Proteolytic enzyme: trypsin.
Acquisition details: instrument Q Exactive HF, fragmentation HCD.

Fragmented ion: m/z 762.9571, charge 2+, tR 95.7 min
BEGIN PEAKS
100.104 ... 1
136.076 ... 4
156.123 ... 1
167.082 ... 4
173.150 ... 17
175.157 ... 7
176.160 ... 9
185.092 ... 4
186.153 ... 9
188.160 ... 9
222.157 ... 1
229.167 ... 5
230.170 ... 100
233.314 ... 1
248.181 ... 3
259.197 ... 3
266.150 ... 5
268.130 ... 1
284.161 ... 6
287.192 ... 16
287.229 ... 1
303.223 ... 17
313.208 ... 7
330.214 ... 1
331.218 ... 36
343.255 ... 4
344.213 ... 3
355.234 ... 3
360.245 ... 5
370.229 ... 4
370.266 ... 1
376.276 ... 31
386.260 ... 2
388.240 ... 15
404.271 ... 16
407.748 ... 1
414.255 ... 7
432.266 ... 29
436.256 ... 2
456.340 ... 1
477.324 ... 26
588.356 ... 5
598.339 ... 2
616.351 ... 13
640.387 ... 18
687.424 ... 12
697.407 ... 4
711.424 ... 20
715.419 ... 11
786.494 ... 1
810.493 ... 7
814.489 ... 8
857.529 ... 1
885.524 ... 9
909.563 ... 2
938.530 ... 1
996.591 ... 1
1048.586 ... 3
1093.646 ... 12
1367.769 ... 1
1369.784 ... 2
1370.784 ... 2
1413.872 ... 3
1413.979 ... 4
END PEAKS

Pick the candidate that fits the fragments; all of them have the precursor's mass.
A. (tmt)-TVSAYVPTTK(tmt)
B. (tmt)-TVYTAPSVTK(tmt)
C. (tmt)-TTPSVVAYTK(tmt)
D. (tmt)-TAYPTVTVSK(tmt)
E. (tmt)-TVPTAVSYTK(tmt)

C, peptide (tmt)-TTPSVVAYTK(tmt).

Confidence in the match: 0.99
Matched peaks:
- Imm-Y, 136.08
- internal PS-18, 167.08
- internal PS, 185.09
- cleaved tag, 230.17
- internal PSV-18, 266.15
- internal PSV, 284.16
- a1, 303.22
- b1, 331.22
- y1, 376.28
- a2, 404.27
- b2-18, 414.26
- b2, 432.27
- y2, 477.32
- a4, 588.36
- b4-18, 598.34
- b4, 616.35
- y3, 640.39
- a5, 687.42
- b5-18, 697.41
- y4, 711.42
- b5, 715.42
- a6, 786.49
- y5, 810.49
- b6, 814.49
- a7, 857.53
- b7, 885.52
- y6, 909.56
- y7, 996.59
- b8, 1048.59
- y8, 1093.65